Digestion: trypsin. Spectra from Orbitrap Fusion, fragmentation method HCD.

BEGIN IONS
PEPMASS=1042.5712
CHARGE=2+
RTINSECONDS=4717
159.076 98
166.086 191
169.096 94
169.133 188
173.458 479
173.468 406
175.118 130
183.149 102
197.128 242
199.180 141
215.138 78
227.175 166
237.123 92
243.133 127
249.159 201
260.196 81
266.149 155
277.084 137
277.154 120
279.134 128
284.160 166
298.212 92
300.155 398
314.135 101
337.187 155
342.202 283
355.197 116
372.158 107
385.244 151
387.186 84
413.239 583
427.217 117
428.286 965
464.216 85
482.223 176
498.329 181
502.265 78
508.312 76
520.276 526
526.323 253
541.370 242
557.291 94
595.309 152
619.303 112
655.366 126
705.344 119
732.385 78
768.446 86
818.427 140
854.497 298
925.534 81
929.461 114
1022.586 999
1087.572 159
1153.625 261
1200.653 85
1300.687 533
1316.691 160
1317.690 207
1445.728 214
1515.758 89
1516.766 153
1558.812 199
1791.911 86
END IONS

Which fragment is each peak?
1022.586 [y10], 428.286 [y4], 413.239 [b4], 300.155 [int. LDA], 854.497 [y8], 342.202 [b3], 1153.625 [y11], 526.323 [b5], 541.370 [y5], 1445.728 [y13], 1317.690 [y12 isotope], 1558.812 [y14], 498.329 [a5], 482.223 [int. PAPTD], 227.175 [b2], 1316.691 [y12], 266.149 [int. PAP], 595.309 [int. PAPTDI], 385.244 [a4], 199.180 [a2], 427.217 [int. PTDI], 314.135 [int. PTD], 298.212 [int. AII], 768.446 [b7], 260.196 [y2], 925.534 [y9], 508.312 [b5-H2O]

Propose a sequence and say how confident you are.
LLDAIIEYMPAPTDIPAIK
Match probability: 0.99
Alternatives: -

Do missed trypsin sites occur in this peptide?
Count: 0.

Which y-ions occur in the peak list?
y2, y4, y5, y8, y9, y10, y11, y12, y13 and y14.

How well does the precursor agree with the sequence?
The m/z should be 1042.5710 in theory, so the error is +0.2 ppm.

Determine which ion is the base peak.
m/z 1022.586: y10, the last 10 residues (PAPTDIPAIK), charge 1+.